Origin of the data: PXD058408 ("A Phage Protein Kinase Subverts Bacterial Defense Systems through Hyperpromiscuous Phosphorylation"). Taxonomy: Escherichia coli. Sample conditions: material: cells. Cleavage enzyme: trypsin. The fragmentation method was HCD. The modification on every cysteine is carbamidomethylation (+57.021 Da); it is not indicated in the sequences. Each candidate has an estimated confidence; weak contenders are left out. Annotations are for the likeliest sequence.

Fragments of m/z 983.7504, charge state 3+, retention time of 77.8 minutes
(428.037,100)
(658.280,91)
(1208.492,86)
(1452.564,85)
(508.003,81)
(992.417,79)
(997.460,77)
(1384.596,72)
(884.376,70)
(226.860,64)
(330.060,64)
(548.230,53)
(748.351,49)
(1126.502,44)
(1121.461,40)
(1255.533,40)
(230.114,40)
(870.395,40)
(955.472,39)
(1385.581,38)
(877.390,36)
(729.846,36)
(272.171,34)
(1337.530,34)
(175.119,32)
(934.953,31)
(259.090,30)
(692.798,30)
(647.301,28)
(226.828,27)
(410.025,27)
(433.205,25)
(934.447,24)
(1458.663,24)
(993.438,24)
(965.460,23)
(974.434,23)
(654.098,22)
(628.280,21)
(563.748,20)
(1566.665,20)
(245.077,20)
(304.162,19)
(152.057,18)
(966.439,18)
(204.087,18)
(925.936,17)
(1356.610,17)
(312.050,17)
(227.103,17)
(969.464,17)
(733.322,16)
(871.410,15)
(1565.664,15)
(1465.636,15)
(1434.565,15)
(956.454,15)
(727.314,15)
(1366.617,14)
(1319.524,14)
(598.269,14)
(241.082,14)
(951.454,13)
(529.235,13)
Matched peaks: 175.119 y1 | 304.162 y2 | 433.205 y3 | 548.230 y4 | 647.301 y5 | 748.351 y6 | 877.390 y7 | 992.417 y8 | 1121.461 y9 | 1208.492 y10 | 1337.530 y11 | 1452.564 y12 | 529.235 b4 | 658.280 b5 | 884.376 b7 | 997.460 b8 | 1126.502 b9 | 628.280 b10^2 | 1384.596 b11 | 692.798 b11^2 | 1319.524 y11-18 | 969.464 a8 | 227.103 internal-EP | 245.077 internal-DE | 598.269 internal-PEIEE | 727.314 internal-PEIEEE
Candidate: ERNEEPEIEEEIDESEDETVDEER
How sure: almost certain
Modifications: none
Monoisotopic mass: 2948.2167 Da
Error: +4.3 ppm
Explained intensity: 49%
Backbone bonds with an ion: 19 of 23
Observed mass: 2948.229 Da